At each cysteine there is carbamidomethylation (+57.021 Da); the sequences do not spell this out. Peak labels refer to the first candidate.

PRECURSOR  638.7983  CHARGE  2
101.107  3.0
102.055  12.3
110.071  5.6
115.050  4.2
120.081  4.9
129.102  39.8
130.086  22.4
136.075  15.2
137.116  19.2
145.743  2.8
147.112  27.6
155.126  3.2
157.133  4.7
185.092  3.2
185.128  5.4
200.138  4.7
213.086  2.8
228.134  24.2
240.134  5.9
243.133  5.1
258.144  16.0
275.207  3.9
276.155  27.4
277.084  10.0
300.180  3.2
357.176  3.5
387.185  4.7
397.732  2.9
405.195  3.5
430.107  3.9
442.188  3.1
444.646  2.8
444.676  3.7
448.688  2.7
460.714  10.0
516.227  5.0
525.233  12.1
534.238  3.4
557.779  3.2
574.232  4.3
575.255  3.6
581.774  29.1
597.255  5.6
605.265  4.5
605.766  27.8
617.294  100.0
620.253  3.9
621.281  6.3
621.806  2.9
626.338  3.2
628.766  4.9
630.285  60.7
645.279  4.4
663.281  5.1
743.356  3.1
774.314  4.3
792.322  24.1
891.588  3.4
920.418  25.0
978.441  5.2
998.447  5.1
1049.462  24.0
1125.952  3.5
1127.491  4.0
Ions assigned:
y1 +K 147.112
y2 +E 276.155
y3 +E 405.195
y4 +E 534.238
y5 +E 663.281
y6 +E 792.322
y7 +K 920.418
y7²⁺ 460.714
y8 +E 1049.462
y8²⁺ 525.233
y9²⁺ +L 581.774
b1 +(+43.01)-A 115.050
b2 +L 228.134
b3 +E 357.176
b6 +KEE 743.356
y1-H2O 129.102
y1-NH3 130.086
y2-H2O 258.144
y3-H2O 387.185
y4-H2O 516.227
y6-H2O 774.314
a2 200.138
parent-NH3²⁺ 630.285
internal LE 243.133
immonium K 101.107
immonium E 102.055
Candidate sequences:
  (+43.01)-ALEKEEEEEK, 99%
Intensity explained: 57%
Cleavages seen: 9 of 9

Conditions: The biological material was derived from Homo sapiens. Recorded for this sample: material: cells; strain: 143B.TK- and its rho0 derivative (mixed); method: SILAC labelling, Q Exactive; silac mix: rho0 cells versus parental 143B.TK- cells; fraction: pH 4. The digestion used trypsin. Fragmented by HCD.